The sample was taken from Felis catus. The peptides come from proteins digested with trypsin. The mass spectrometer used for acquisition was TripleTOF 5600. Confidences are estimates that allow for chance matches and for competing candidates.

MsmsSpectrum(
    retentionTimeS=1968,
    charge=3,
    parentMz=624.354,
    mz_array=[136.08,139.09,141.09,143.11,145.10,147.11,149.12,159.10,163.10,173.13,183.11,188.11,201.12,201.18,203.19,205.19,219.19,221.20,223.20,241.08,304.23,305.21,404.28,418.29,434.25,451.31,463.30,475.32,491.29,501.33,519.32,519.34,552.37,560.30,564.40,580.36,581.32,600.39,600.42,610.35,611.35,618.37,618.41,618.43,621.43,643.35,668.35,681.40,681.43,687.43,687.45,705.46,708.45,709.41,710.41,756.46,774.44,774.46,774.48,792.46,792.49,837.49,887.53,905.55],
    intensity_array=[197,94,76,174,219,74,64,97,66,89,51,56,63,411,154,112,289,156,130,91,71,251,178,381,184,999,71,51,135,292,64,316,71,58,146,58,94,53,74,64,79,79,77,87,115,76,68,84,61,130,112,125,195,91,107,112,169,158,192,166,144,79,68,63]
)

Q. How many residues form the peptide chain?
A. Number of residues: 12.

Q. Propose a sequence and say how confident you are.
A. [iTRAQ8plex]-VGLM[Oxidation]AIVDEATK[iTRAQ8plex] (0.90)

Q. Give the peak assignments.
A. 451.31 = y1, 552.37 = y2, 434.25 = y5 2+, 404.28 = b1, 792.46 = b5, 905.55 = b6, 774.44 = b5-H2O, 887.53 = b6-H2O, 618.37 = p-H2O 3+

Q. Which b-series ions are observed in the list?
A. b1, b5 and b6.

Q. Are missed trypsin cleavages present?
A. None.